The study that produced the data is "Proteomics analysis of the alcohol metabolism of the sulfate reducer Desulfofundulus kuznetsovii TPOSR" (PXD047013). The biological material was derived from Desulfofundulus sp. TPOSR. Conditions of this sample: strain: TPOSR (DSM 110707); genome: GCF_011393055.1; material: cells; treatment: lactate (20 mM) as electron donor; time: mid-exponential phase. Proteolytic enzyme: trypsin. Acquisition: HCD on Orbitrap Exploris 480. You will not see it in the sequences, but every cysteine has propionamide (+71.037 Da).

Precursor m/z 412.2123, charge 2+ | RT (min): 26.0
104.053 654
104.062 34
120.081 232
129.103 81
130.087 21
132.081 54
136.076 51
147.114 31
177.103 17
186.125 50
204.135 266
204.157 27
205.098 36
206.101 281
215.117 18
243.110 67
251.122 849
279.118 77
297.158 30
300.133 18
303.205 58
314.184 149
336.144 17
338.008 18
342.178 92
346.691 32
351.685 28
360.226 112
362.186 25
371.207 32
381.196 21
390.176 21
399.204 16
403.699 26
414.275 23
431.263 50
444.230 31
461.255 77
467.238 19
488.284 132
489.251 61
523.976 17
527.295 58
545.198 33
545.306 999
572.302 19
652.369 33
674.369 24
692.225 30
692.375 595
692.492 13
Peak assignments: y_1 147.11 | y_2 204.14 | y_3 303.21 | y_4 360.23 | y_5 431.26 | y_6 488.28 | y_7 545.31 | y_8 692.38 | y_8++ 346.69 | b_2 279.12 | y_1-H2O 129.10 | y_1-NH3 130.09 | y_2-H2O 186.13 | a_2 251.12 | prec-NH3++ 403.70 | int(FG-CO) 177.10 | int(FG) 205.10 | int(GGAG) 243.11 | imm(M) 104.05 | imm(F) 120.08
Candidate sequences:
- MFGGAGVGK, secure
Mods: none
Elemental formula: C36H58N10O10S
Calculated monoisotopic mass: 822.4058 Da
Explained intensity: 76%
Bond coverage: 8 of 8
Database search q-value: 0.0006
Measured neutral mass: 822.410 Da
Order taken from the database: none